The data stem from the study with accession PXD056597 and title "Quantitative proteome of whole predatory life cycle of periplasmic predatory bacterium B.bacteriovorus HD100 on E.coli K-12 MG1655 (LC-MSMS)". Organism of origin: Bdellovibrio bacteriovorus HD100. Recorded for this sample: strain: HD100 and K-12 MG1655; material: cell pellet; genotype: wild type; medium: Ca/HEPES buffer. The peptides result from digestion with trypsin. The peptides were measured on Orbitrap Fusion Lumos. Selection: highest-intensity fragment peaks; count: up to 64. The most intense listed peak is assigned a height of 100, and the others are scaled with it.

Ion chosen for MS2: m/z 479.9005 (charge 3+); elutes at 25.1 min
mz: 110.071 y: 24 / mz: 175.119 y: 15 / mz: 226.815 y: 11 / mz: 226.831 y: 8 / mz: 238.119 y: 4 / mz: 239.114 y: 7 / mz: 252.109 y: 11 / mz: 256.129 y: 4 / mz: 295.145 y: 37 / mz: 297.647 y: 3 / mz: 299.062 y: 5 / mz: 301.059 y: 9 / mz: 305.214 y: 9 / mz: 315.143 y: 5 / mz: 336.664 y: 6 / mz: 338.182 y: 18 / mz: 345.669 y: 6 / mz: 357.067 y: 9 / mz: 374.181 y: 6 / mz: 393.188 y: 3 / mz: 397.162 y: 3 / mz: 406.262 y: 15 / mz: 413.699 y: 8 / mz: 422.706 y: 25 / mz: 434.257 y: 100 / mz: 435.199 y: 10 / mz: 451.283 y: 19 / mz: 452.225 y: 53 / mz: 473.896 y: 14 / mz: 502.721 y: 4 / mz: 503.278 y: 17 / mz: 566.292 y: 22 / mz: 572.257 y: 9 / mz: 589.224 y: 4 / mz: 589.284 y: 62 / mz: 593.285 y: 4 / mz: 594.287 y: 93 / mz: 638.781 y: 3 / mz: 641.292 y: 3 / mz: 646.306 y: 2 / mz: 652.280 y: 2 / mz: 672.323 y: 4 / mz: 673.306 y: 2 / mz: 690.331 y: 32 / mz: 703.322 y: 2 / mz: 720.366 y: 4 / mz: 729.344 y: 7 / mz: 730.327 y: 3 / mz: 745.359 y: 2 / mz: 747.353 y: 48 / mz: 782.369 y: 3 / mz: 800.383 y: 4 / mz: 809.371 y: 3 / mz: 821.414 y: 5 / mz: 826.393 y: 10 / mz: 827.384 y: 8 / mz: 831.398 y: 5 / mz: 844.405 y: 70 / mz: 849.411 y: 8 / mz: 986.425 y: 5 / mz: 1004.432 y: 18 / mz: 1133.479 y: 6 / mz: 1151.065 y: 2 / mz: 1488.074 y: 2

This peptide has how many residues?
It contains 9 residues.

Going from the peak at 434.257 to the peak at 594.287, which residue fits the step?
The residue mass of cysteine (C) with carbamidomethylation is 160.031, which matches the gap of 160.030.

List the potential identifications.
(tmtpro)-EC(cam)PGTHNYR (prob. 0.99)

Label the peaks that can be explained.
434.257 is b1+ | 594.287 is b2+ | 844.405 is y7+ | 589.284 is y4+ | 452.225 is y3+ | 747.353 is y6+ | 295.145 is y4++ | 690.331 is y5+ | 422.706 is y7++ | 110.071 is immonium H | 566.292 is a2+ | 1004.432 is y8+ | 338.182 is y2+ | 406.262 is a1+ | 175.119 is y1+ | 473.896 is precursor-H2O+++ | 252.109 is int. HN | 826.393 is y7-H2O+ | 435.199 is y3-NH3+ | 305.214 is tag ion | 572.257 is y4-NH3+ | 827.384 is y7-NH3+ | 413.699 is y7-H2O++ | 849.411 is b5+ | 729.344 is y6-H2O+ | 239.114 is int. TH | 336.664 is y5-H2O++ | 374.181 is y6++ | 345.669 is y5++ | 821.414 is a5+ | 986.425 is y8-H2O+ | 831.398 is b5-H2O+ | 502.721 is y8++ | 256.129 is int. PGT | 238.119 is int. PGT-H2O | 672.323 is y5-H2O+ | 393.188 is int. PGTH | 730.327 is y6-NH3+ | 673.306 is y5-NH3+

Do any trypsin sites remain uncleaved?
There are none.